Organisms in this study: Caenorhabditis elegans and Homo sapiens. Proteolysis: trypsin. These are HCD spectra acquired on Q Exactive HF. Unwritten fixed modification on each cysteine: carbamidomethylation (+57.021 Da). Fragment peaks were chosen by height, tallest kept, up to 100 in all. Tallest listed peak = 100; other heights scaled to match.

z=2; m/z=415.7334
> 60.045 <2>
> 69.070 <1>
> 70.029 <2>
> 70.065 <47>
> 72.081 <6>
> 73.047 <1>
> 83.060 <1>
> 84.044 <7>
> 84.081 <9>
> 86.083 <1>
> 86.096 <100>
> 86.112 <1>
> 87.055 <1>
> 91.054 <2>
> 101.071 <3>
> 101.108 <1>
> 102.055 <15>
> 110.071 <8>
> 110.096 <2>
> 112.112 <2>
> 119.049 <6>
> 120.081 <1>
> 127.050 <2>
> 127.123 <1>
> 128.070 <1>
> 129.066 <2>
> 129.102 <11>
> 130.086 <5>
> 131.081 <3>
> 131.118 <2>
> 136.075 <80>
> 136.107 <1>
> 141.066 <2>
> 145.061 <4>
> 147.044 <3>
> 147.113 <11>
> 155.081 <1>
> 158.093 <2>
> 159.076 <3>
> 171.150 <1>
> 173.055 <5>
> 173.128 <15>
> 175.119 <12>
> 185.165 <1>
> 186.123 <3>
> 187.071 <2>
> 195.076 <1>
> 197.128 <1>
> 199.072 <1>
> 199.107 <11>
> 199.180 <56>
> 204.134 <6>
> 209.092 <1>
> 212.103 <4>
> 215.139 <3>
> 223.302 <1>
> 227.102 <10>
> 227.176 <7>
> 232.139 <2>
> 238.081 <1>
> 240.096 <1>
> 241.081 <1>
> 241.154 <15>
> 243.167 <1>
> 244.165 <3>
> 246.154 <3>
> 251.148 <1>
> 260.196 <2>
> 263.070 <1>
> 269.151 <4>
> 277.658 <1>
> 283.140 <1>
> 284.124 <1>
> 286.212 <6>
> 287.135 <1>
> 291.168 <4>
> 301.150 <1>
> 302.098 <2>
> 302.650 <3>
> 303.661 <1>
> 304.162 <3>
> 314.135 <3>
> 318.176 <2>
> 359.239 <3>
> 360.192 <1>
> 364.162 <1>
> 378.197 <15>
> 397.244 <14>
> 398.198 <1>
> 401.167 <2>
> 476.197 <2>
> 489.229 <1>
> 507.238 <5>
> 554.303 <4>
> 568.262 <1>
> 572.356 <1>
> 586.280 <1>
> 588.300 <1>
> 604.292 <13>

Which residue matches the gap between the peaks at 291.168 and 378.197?
Gap 87.029: serine (S), residue mass 87.032.

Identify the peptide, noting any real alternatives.
LIPESSGK
Estimated probability: 0.99

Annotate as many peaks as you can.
{"immonium S": 60.05, "immonium P": 70.07, "immonium E-H2O": 84.04, "immonium K-NH3": 84.08, "immonium L/I": 86.10, "immonium K": 101.11, "immonium E": 102.06, "internal SG-H2O": 127.05, "y1-H2O": 129.10, "y1-NH3": 130.09, "internal SG": 145.06, "y1": 147.11, "y2-H2O": 186.12, "internal PE-CO": 199.11, "a2": 199.18, "y2": 204.13, "internal PE-H2O": 209.09, "internal PE": 227.10, "b2": 227.18, "y3": 291.17, "y6²⁺": 302.65, "internal PES": 314.14, "y4-H2O": 360.19, "y4": 378.20, "internal PESS": 401.17, "y5-H2O": 489.23, "y5": 507.24, "y6-H2O": 586.28, "y6": 604.29}

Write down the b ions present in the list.
b2.

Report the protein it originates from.
Nuclear pore complex protein Nup133 (NUP133, Q8WUM0, Homo sapiens), residues 232 to 239.